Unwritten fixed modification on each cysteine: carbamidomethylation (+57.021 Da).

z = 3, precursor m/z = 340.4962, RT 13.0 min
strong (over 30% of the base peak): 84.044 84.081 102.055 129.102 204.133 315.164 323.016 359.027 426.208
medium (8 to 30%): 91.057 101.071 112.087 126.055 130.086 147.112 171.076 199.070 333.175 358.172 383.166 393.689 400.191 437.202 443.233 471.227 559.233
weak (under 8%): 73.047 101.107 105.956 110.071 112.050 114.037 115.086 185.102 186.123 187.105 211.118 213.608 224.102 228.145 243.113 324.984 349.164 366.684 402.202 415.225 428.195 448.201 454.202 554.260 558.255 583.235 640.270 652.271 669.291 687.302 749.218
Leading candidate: ESARQDEGK - almost certain
Theoretical neutral mass: 1018.4680 Da; Error: -1.2 ppm; Cleavages seen: 6 of 8; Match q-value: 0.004; Measured neutral mass: 1018.467 Da; Residues whose order the peaks leave open: E1-S2, R4-Q5
Peak labels: 84.044: immonium E-H2O; 84.081: immonium K-NH3; 101.071: immonium Q; 101.107: immonium K; 102.055: a1; 112.087: immonium R-NH3; 129.102: y1-H2O; 130.086: y1-NH3; 147.112: y1; 186.123: y2-H2O; 187.105: y2-NH3; 199.070: b2-H2O; 204.133: y2; 213.608: b4-H2O++; 315.164: y3-H2O; 333.175: y3; 358.172: y6-NH3++; 366.684: y6++; 393.689: y7-NH3++; 400.191: int. RQD; 402.202: y7++; 426.208: b4-H2O; 437.202: y8-NH3++; 443.233: int. SARQ; 448.201: y4; 471.227: int. ARQD; 554.260: b5-H2O; 559.233: y5-NH3; 669.291: b6-H2O; 687.302: b6

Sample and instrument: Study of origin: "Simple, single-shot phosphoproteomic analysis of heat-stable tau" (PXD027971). The study's record names Macaca mulatta and Rattus norvegicus. The sample: material: dorsolateral prefrontal cortex; time: 7 years of age; age group: young; extract: heat-stable fraction, TiO2 phosphopeptide enrichment. Cleavage enzyme: trypsin. The measurements were made on Q Exactive.